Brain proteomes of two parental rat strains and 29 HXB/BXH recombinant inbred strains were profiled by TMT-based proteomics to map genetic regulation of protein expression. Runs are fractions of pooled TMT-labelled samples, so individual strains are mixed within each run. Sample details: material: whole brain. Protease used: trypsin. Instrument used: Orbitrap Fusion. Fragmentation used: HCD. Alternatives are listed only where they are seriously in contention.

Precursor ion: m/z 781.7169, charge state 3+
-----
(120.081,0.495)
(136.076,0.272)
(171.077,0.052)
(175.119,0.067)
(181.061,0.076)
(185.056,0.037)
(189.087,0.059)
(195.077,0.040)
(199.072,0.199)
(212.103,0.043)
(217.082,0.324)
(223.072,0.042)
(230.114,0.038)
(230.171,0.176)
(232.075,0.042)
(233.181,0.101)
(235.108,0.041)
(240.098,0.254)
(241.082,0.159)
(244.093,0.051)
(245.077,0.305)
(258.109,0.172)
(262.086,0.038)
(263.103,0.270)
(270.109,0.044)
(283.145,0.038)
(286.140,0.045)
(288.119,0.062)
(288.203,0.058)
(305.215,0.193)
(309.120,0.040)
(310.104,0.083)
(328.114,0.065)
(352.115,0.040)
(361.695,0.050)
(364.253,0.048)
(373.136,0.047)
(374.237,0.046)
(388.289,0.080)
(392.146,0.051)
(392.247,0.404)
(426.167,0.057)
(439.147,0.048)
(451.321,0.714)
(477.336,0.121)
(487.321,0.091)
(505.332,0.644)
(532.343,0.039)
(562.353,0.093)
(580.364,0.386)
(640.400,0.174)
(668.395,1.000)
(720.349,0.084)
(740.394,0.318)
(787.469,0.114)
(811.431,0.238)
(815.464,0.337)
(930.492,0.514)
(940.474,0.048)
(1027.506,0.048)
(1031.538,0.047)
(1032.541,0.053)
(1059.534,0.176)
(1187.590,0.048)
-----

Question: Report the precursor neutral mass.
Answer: Mass (neutral) 2342.129 Da, computed as (m/z − 1.00728) × 3.

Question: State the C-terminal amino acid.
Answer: Residue: lysine (K).

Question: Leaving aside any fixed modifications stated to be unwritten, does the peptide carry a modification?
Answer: Yes; a TMTpro tag on the N-terminus, carbamidomethylation on C12 and a TMTpro tag on K14.

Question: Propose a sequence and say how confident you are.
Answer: [+304.2071]-SLYFDEQESEAC[+57.0215]EK[+304.2071], probability 0.99

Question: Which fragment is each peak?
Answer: 451.321 (y1); 580.364 (y2); 740.394 (y3); 811.431 (y4); 940.474 (y5); 1027.506 (y6); 392.247 (b1); 505.332 (b2); 668.395 (b3); 815.464 (b4); 930.492 (b5); 1059.534 (b6); 1187.590 (b7); 562.353 (y2-H2O); 361.695 (y3-H2O²⁺); 487.321 (b2-H2O); 364.253 (a1); 477.336 (a2); 640.400 (a3); 787.469 (a4); 1031.538 (a6); 189.087 (internal ES-CO); 199.072 (internal ES-H2O); 217.082 (internal ES); 230.114 (internal EQ-CO); 232.075 (internal AC[+57.0215]); 235.108 (internal FD-CO); 240.098 (internal EQ-H2O); 245.077 (internal DE); 258.109 (internal EQ); 263.103 (internal FD); 270.109 (internal SEA-H2O); 288.119 (internal SEA); 373.136 (internal DEQ); 392.146 (internal FDE); 426.167 (internal YFD); 120.081 (imm F); 136.076 (imm Y); 305.215 (intact tag); 1032.541 (a6+i)

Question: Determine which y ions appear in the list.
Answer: y1, y2, y3, y4, y5 and y6.

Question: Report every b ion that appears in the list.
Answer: b1, b2, b3, b4, b5, b6 and b7.

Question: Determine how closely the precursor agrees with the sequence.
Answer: Referenced to the computed m/z of 781.7151, the error is +2.4 ppm.

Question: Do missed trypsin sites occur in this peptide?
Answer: Missed cleavages: none.